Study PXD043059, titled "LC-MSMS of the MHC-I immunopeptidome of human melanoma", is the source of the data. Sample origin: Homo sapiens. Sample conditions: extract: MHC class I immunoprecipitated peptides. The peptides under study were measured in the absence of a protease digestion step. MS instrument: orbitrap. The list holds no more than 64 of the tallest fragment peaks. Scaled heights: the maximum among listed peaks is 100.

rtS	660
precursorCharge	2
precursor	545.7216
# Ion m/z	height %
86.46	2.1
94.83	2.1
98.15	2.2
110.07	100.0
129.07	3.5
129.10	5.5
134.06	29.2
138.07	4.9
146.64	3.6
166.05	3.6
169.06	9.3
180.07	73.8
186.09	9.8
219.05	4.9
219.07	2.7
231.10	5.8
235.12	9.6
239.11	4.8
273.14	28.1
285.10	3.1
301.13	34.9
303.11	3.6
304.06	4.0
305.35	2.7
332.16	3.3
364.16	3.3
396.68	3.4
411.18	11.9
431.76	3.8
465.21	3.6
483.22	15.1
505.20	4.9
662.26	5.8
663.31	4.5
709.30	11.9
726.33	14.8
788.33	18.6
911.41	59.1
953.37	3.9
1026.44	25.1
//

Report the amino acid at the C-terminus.
Methionine (M).

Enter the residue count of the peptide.
9 residues long.

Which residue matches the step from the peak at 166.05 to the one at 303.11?
They sit 137.06 apart, and that matches histidine (H) (residue mass 137.06).

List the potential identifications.
#1 HYQTGSNHM(+15.99) | 99%

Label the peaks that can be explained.
imm. H at 110.07; b2 at 301.13; a2 at 273.14; b7 at 788.33; b3-H2O at 411.18; y6 at 662.26; y2-CH4SO at 239.11; y8 at 953.37; y1 at 166.05; y2 at 303.11; y2-H2O at 285.10

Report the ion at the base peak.
The peak at m/z 110.07 is imm. H: the immonium ion of histidine.